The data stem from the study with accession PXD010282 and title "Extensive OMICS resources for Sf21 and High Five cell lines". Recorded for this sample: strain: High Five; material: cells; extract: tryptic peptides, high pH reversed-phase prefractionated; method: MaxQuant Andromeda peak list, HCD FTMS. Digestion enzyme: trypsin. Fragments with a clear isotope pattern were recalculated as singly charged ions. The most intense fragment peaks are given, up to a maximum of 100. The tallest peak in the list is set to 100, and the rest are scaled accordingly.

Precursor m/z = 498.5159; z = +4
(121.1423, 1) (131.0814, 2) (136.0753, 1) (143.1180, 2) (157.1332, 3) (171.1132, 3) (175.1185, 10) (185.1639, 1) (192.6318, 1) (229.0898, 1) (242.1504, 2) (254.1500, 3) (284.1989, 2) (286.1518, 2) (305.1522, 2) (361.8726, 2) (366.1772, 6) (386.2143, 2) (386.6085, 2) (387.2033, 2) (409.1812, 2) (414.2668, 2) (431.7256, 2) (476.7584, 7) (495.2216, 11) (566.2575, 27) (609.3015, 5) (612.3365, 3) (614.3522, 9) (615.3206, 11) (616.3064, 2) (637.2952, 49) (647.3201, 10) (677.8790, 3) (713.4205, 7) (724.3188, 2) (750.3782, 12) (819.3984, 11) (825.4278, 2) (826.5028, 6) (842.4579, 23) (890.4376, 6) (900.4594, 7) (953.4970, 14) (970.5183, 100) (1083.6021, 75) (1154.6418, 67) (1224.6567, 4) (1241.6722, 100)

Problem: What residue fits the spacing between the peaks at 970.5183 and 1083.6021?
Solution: The separation is 113.0838, consistent with leucine or isoleucine (L/I) at residue mass 113.0841.

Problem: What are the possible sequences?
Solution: DLHEAALSALQARPNTQR
Confidence: 0.99

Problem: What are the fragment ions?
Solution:
y8: 970.5183
y11: 1241.6722
y9: 1083.6021
y10: 1154.6418
b6: 637.2952
b5: 566.2575
y7: 842.4579
y8-NH3: 953.4970
b7: 750.3782
y5: 615.3206
b4: 495.2216
b8-H2O: 819.3984
y1: 175.1185
b17-NH3^2: 900.4594
y8-H2O^2: 476.7584
b3: 366.1772
b9-H2O: 890.4376
a6: 609.3015
y11-H2O^2: 612.3365
y12^2: 677.8790
y9^3: 361.8726
internal HEAA: 409.1812
y6^2: 386.2143
y3-NH3: 387.2033
internal LQ: 242.1504
y2-NH3: 286.1518
y7-NH3: 825.4278

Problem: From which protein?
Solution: SFRICE_000112 (SFRICE_000112, A0A2H1VZ07, Spodoptera frugiperda), residues 1328 to 1345; number of other genes with the same peptide: 2.

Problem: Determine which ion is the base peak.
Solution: m/z 970.5183 is assigned as y8, that is, the last 8 residues (QARPNTQR), charge 1+.

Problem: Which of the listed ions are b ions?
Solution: b3, b4, b5, b6 and b7.

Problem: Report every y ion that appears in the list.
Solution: y1, y5, y6, y7, y8, y9, y10, y11 and y12.